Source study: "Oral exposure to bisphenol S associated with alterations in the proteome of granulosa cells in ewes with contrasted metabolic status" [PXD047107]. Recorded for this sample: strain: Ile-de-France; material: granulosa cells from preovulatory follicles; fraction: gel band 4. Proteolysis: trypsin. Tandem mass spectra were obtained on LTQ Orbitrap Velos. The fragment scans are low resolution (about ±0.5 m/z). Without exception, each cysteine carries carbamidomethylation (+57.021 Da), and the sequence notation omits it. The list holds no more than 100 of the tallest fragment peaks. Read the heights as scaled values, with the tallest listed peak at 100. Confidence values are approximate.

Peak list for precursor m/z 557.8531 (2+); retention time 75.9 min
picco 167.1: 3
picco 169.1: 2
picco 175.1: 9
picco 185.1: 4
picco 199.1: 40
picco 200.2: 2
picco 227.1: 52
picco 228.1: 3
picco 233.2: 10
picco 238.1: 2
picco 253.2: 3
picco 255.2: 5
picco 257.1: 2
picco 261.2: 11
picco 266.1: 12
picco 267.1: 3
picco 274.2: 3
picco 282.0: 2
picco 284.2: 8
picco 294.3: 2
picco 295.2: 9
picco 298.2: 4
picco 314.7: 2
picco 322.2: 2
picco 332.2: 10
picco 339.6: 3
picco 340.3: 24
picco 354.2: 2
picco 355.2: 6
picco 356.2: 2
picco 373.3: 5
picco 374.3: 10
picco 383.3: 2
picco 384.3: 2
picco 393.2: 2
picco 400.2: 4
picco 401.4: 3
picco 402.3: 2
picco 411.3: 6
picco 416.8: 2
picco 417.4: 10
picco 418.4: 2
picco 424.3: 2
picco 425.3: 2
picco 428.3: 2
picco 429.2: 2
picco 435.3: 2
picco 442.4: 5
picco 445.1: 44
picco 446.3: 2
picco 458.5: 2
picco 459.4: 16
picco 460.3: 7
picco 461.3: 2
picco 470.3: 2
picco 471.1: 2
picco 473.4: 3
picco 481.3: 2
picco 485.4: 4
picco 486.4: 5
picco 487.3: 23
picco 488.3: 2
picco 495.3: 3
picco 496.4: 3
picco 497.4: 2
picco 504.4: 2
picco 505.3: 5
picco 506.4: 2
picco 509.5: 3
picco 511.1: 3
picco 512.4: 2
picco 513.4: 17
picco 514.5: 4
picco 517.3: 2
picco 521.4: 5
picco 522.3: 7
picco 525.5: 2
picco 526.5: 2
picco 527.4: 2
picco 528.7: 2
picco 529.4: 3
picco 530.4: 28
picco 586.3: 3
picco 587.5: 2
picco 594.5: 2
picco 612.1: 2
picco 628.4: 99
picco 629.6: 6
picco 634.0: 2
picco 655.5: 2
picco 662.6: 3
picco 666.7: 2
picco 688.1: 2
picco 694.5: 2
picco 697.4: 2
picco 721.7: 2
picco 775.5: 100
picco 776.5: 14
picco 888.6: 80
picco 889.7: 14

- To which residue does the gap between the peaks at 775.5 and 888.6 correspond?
  The match is leucine or isoleucine (L/I): gap 113.1, residue mass 113.1.

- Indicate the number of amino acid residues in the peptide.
  A total of 10 residues.

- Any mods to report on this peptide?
  No, none.

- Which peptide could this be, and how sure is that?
  * LLLFAPSVVR [95%]

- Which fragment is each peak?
  y1+ at 175.1, a2+ at 199.1, b2+ at 227.1, y2+ at 274.2, b3+ at 340.3, y3+ at 373.3, y8++ at 445.1, a4+ at 459.4, y4+ at 460.3, y4+ iso1 at 461.3, b4+ at 487.3, b4+ iso1 at 488.3, a5+ at 530.4, y6+ at 628.4, y6+ iso1 at 629.6, b6+ at 655.5, y7+ at 775.5, y7+ iso1 at 776.5, y8+ at 888.6, y8+ iso1 at 889.7